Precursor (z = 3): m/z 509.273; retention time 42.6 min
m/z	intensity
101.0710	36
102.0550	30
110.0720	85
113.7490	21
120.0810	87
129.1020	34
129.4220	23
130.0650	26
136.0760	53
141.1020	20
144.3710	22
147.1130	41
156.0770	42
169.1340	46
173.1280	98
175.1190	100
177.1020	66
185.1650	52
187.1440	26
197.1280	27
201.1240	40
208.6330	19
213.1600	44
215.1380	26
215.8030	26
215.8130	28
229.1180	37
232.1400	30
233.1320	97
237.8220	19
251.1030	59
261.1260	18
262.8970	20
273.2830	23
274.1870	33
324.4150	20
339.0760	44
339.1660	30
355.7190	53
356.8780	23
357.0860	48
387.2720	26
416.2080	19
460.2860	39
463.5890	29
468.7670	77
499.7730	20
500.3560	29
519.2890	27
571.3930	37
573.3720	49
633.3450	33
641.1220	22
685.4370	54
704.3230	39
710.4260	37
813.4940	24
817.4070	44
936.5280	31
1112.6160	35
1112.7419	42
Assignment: M[+15.9949]LLDTPEHLATLR
Match confidence: very strong, 99%
Modifications: oxidation on M1
Elemental formula: C66H112N18O21S
Bond coverage: 7 of 12
Order taken from the database: M1-L2, L3-D4, P6-E7, A10-L12
Fragment matches: 102.06 [imm. E], 110.07 [imm. H], 175.12 [y1], 197.13 [b2-CH4SO], 233.13 [a2], 261.13 [b2], 355.72 [y6²⁺], 460.29 [y4], 468.77 [y8²⁺], 519.29 [y9²⁺], 573.37 [y5], 633.35 [y11²⁺], 710.43 [y6], 936.53 [y8]

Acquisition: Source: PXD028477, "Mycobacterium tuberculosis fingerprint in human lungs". Species listed for the study: Homo sapiens and Mycobacterium tuberculosis H37Rv. Cleaved with trypsin. Instrument for these spectra: Q Exactive HF-X.